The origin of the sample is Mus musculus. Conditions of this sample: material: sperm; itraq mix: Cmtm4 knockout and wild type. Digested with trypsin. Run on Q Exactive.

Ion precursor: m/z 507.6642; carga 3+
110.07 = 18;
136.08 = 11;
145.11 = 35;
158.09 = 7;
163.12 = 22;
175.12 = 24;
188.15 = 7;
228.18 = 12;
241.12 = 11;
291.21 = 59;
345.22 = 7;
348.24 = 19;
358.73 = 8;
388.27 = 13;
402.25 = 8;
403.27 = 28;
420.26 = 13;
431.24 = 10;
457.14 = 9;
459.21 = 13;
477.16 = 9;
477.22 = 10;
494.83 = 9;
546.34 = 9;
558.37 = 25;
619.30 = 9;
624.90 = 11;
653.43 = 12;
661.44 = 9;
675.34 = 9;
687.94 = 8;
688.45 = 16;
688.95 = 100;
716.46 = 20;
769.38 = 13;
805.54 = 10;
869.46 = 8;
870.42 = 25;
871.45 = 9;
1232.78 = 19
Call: [+144.1021]-ALK[+144.1021]DK[+144.1021]IEK[+144.1021] (confidence 0.99)
PTMs: an iTRAQ 4-plex tag on the N-terminus, an iTRAQ 4-plex tag on K3, an iTRAQ 4-plex tag on K5 and an iTRAQ 4-plex tag on K8
Error: -5.1 ppm
Share of listed intensity explained: 31%
Cleavages seen: 5 of 7
From protein: Endoplasmin (Hsp90b1, P08113)
Protein positions: 626-633
Protein's organism: Mus musculus
Measured neutral mass: 1519.971 Da
Order not shown by the fragments: L2-D4
What each peak is: 145.11 is intact tag, 188.15 is a(1), 291.21 is y(1), 358.73 is b(4) 2+, 402.25 is y(2)-H2O, 403.27 is y(4) 2+, 420.26 is y(2), 494.83 is b(5) 2+, 653.43 is y(7) 2+, 716.46 is b(4), 805.54 is y(4)